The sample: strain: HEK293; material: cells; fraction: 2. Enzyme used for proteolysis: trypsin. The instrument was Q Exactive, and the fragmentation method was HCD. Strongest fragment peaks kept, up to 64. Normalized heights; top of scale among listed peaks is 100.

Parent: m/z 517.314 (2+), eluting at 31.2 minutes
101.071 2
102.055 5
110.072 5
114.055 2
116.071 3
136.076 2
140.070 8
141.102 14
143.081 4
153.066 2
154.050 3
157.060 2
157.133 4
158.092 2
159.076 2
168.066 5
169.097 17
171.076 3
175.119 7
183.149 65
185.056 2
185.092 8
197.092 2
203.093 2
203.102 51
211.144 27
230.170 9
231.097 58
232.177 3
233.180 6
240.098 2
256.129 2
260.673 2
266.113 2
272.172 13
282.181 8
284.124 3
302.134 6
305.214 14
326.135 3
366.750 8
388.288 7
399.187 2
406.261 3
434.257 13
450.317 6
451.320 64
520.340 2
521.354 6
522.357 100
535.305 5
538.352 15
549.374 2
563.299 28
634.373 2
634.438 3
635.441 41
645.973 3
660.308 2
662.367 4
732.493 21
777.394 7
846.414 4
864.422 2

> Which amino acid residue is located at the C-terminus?
Lysine, written K.

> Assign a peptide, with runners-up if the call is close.
TEAPLAK(+304.21) [high, 95%]

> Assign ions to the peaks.
102.055	imm(E)
141.102	internal AP-CO
169.097	internal AP
183.149	internal PL-CO
203.102	a2
211.144	internal PL
231.097	b2
282.181	internal APL
284.124	b3-H2O
302.134	b3
305.214	tag ion
366.750	y4^2
399.187	b4
451.320	y1
522.357	y2
635.441	y3
732.493	y4

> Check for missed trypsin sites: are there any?
None.

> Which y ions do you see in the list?
y1, y2, y3 and y4.

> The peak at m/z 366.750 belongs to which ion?
At m/z 366.750: y4^2, corresponding to the last 4 residues (PLAK), charge 2+.